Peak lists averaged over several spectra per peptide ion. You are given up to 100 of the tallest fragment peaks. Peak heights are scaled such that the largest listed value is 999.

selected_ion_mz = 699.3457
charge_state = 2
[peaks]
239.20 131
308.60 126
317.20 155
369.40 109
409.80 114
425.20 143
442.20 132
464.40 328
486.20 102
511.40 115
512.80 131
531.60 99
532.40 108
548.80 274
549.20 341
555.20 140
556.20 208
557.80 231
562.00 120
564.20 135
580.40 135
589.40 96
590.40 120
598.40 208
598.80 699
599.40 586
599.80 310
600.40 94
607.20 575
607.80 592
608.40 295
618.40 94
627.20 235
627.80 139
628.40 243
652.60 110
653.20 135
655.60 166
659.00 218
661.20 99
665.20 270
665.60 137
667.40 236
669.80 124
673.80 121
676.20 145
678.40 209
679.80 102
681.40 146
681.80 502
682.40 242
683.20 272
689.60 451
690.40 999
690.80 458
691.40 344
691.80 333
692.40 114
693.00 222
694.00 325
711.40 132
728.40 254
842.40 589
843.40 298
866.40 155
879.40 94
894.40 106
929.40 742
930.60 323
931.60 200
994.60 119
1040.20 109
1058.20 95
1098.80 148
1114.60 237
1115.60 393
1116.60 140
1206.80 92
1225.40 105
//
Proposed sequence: ALVGQSNTYM[Oxidation]AAR (0.99)
Formula: C58H96N18O20S; Share of listed intensity explained: 28%
Peak annotations:
  317.20 y3+
  464.40 y4+
  627.20 y5+
  728.40 y6+
  842.40 y7+
  929.40 y8+
  1114.60 y10+
  557.80 y10++
  607.20 y11++
  556.20 b6+
  690.40 parent-H2O++
  843.40 y7+ M+1
  930.60 y8+ M+1

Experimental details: The biological source of the sample is Danio rerio. These are CID spectra. The fragment scans are low resolution (about ±0.5 m/z).